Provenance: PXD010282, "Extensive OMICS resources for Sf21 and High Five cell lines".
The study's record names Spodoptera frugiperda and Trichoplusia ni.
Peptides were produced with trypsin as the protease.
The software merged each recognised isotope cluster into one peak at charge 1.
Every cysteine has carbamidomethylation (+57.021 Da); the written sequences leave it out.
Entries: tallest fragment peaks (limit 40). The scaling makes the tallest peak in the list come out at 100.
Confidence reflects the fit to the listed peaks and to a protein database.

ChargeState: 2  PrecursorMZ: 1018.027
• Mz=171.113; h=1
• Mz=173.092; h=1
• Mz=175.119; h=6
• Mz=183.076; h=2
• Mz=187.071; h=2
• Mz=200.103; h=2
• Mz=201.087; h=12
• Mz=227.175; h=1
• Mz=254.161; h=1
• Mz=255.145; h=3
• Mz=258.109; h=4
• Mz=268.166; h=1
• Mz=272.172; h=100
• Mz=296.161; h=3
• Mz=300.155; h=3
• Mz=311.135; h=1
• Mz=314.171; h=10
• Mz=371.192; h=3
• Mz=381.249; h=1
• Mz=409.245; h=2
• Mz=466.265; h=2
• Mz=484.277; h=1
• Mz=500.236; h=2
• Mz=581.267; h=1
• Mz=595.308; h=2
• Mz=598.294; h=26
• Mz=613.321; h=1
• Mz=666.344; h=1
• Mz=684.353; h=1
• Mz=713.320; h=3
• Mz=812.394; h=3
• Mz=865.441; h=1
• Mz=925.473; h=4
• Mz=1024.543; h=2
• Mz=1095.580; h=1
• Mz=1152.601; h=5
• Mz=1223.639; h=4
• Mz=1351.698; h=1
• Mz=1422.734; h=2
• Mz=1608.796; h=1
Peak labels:
mz,ion
171.113,LG internal
173.092,a2
175.119,y1
183.076,b2-H2O
187.071,GE internal
200.103,AQ internal
201.087,b2
227.175,LL internal
254.161,y2-H2O
255.145,y2-NH3
258.109,GEA internal
272.172,y2
296.161,b3-H2O
300.155,LGE internal
314.171,b3
371.192,LGEA internal
409.245,b4-H2O
466.265,b5-H2O
484.277,b5
581.267,y5-NH3
595.308,b6-H2O
598.294,y5
613.321,b6
666.344,b7-H2O
684.353,b7
713.320,y6
812.394,y7
865.441,b9-H2O
925.473,y8
1024.543,y9
1095.580,y10
1152.601,y11
1223.639,y12
1351.698,y13
1422.734,y14
1608.796,y16
Sequence: EALLGEAQAGAVIVDPNDPR, high
Modified residues: none | Chemical formula: C87H143N25O31 | Bonds covered: 16 of 19 | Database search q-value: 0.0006